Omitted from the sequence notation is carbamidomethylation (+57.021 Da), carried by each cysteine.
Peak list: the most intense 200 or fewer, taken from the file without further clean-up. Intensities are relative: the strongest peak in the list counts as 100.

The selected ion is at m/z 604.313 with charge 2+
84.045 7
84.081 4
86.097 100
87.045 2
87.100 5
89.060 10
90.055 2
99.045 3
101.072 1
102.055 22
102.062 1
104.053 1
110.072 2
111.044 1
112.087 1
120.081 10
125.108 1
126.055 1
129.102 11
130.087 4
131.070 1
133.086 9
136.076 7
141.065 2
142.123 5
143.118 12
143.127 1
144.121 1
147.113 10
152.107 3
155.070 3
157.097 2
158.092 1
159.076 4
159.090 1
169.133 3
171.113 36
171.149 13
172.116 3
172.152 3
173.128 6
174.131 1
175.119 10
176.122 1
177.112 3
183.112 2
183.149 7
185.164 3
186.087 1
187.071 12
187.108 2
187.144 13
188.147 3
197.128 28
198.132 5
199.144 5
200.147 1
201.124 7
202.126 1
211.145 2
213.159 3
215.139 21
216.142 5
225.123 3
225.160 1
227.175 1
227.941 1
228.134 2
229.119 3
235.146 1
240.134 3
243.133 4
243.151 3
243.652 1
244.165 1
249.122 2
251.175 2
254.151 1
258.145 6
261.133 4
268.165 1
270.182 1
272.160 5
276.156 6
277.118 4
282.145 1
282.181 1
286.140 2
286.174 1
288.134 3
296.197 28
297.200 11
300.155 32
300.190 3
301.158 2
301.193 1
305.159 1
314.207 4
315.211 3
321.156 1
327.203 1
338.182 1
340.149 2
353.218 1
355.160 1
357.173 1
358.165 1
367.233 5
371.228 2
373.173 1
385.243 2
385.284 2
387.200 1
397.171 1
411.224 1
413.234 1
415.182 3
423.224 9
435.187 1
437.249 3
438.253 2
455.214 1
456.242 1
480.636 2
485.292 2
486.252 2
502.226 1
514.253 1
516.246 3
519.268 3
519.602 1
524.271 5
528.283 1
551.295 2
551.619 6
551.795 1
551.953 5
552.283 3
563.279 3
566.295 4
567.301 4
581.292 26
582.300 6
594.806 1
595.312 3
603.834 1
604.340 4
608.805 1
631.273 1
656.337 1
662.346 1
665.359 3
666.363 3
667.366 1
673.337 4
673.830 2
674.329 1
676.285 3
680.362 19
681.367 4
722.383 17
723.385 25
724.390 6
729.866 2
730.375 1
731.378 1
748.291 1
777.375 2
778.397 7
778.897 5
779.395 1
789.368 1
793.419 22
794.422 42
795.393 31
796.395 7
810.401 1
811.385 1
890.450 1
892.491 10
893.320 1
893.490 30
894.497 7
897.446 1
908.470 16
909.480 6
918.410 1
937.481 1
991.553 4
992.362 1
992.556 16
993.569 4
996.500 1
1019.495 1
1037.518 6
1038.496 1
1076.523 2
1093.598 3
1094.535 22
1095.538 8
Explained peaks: y1 at 147.11, y2 at 276.16, y3 at 423.22, y4 at 524.27, y5 at 581.29, y6 at 680.36, y7 at 795.39, y8 at 908.47, y9 at 1037.52, y10 at 1094.54, b2 at 171.11, b3 at 300.16, y1-18 at 129.10, y1-17 at 130.09, y2-18 at 258.15, y5-18 at 563.28, y6-18 at 662.35, y7-18 at 777.38, y9-18 at 1019.50, y10-18 at 1076.52, b3-18 at 282.15, a2 at 143.12, a3 at 272.16, prec-18^2 at 595.31, internal GT-18 at 141.07, internal VG at 157.10, internal GT at 159.08, internal GE at 187.07, internal LD-28 at 201.12, internal EL-18 at 225.12, internal LD at 229.12, internal EL at 243.13, internal TF at 249.12, internal FE at 277.12, internal DVGT at 373.17, internal GELD at 415.18, internal GTFE at 435.19, E-18 immonium at 84.05, K-17 immonium at 84.08, L/I immonium at 86.10, E immonium at 102.06, F immonium at 120.08, L/I immonium 13C at 87.10, a2 13C at 144.12, b2 13C at 172.12, internal LD-28 13C at 202.13, b3 13C at 301.16, y5 13C at 582.30, y6 13C at 681.37, y7 13C at 796.40, y8 13C at 909.48, y10 13C at 1095.54
Likeliest peptide: LGELDVGTFEK
Reliability: confident, 99%
Runners-up: -
Explained intensity: 46% | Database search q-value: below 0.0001 | Protein match: HTH HARE-type domain-containing protein (MXAN_4155, Q1D4U3) | Protein's organism: Myxococcus xanthus | Precursor neutral mass: 1206.611 Da | Order taken from the database: none
Probable second peptide in the scan: LTVVAGVEVYR (2+), giving y1 at 175.12, b2 at 215.14, b3 at 314.21, y2 at 338.18, y3 at 437.25, y4 at 566.30, y5 at 665.36, y6 at 722.38, y7 at 793.42, y8 at 892.49, y9 at 991.55

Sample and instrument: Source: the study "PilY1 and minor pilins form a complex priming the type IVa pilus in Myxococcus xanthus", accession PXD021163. The sample was taken from Myxococcus xanthus DK 1622. Sample conditions: strain: DK1622 derivative. The peptides come from proteins digested with trypsin. Acquisition instrument: Q Exactive.